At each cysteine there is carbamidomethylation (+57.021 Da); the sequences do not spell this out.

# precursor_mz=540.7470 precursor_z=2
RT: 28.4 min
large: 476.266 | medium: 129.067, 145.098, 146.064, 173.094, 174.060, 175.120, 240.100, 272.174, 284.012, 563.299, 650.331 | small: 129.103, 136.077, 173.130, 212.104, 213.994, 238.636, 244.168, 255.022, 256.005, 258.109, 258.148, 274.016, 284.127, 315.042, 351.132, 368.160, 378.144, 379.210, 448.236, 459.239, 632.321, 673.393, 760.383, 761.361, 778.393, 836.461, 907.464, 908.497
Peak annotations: 175.120 y(1)+ +R; 379.210 y(3)+ +GF; 476.266 y(4)+ +P; 238.636 y(4)++; 563.299 y(5)+ +S; 650.331 y(6)+ +S; 778.393 y(7)+ +Q; 174.060 b(1)+ +[Acetyl]-M; 459.239 y(4)-NH3+; 632.321 y(6)-H2O+; 760.383 y(7)-H2O+; 761.361 y(7)-NH3+; 146.064 a(1)+; 240.100 internal EQ-H2O; 258.109 internal EQ
Proposed peptide: [Acetyl]-MEQSSPGFR
Confidence: firm, 99%
Modified residues: acetylation on the N-terminus; Molecular formula: C45H69N13O16S; Calculated monoisotopic mass: 1079.4706 Da; Backbone bonds with an ion: 7 of 8; Source protein: Pleckstrin homology domain-containing family S member 1 (PLEKHS1, Q5SXH7); Protein's organism: Homo sapiens; Stretches of unproven order: G7-F8

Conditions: Derived from Homo sapiens. Fragmentation by HCD.